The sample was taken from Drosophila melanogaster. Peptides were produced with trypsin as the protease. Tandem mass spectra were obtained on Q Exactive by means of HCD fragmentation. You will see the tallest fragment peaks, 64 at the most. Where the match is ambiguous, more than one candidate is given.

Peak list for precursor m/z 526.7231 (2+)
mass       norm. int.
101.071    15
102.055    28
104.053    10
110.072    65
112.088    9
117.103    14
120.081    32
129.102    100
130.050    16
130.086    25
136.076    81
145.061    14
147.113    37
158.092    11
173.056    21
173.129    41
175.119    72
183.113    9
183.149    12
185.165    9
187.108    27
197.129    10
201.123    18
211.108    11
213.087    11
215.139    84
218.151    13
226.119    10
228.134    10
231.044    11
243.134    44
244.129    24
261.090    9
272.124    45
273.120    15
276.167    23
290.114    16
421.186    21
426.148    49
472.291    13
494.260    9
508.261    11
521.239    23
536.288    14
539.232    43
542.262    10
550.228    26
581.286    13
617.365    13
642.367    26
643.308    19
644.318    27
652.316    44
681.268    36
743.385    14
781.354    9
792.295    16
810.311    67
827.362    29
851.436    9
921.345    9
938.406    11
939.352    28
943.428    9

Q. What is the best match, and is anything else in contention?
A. LEEMEMDR 0.99

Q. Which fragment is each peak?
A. immonium E at 102.055, immonium M at 104.053, immonium R-NH3 at 112.088, y1-NH3 at 158.092, y1 at 175.119, a2 at 215.139, b2 at 243.134, y2-NH3 at 273.120, y3 at 421.186, y4 at 550.228, y5 at 681.268, y6-H2O at 792.295, y6 at 810.311, y7-H2O at 921.345, y7 at 939.352

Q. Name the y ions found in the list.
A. y1, y3, y4, y5, y6 and y7.